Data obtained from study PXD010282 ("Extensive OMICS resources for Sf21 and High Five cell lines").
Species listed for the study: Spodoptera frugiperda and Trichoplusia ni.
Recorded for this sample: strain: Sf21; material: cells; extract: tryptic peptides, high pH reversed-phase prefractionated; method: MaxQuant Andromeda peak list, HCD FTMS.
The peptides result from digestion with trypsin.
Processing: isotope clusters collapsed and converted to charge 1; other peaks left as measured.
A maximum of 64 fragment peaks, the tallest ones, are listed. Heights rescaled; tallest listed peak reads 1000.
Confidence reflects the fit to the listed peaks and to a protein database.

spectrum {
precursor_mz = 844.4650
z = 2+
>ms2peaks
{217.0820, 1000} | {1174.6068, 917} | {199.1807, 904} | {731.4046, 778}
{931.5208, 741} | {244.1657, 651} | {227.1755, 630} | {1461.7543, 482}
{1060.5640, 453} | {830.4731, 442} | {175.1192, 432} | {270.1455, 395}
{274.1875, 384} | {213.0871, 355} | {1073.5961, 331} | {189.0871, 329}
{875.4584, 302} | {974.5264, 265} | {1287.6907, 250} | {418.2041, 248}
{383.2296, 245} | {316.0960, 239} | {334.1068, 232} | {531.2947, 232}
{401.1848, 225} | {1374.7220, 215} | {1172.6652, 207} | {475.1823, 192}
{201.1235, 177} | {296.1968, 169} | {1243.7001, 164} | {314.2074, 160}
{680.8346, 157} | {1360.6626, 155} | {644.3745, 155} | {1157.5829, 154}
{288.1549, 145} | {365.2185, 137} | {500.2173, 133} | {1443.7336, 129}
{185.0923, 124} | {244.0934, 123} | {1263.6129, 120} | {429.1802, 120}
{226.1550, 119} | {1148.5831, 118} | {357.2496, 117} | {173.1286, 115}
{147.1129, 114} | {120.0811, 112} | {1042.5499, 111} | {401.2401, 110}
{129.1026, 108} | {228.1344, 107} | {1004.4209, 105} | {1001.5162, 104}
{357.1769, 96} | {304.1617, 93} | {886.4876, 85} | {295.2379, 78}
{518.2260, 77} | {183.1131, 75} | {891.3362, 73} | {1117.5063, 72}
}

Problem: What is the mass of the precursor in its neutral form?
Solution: The calculation (m/z − 1.00728) × 2 returns 1686.915 Da.

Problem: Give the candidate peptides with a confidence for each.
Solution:
1. LLSSLNETVSLLNER	0.99

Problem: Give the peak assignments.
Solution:
173.1286,LS-CO internal
175.1192,y1
183.1131,LS-H2O internal
199.1807,a2
201.1235,LS internal
227.1755,b2
228.1344,LN internal
244.0934,NE internal
270.1455,LSS-H2O internal
288.1549,LSS internal
296.1968,b3-H2O
304.1617,y2
314.2074,b3
357.1769,LNE internal
383.2296,b4-H2O
401.2401,b4
418.2041,y3
644.3745,y5
731.4046,y6
830.4731,y7
931.5208,y8
1042.5499,y9-H2O
1060.5640,y9
1157.5829,y10-NH3
1174.6068,y10
1287.6907,y11
1374.7220,y12
1443.7336,y13-H2O
1461.7543,y13